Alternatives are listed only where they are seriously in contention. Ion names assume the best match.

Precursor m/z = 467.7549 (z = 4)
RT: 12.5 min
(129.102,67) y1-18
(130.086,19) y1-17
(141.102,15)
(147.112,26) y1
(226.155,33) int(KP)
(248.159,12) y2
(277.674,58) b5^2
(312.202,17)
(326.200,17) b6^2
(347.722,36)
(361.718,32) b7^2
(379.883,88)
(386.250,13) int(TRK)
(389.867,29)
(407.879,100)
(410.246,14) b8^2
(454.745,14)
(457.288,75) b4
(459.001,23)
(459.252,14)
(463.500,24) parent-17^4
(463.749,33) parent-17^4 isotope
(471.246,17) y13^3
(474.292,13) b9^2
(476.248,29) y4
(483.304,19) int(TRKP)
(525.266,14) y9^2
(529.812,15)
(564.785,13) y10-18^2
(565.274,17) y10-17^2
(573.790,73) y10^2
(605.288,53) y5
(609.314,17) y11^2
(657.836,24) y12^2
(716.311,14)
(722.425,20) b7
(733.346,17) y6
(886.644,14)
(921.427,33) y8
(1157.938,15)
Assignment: ATRKPPAPKSTQENNTK
Estimated confidence: 99%
Mods: none | Theoretical neutral mass: 1866.9912 Da | Error: -0.4 ppm | Intensity explained: 66% | Species: Homo sapiens | Order not shown by the fragments: A1-K4, S10-T11

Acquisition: Species of origin: Homo sapiens. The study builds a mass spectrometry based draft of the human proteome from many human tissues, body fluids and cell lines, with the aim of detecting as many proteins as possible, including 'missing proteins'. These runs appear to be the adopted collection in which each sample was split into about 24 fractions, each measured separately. Ions fragmented via HCD.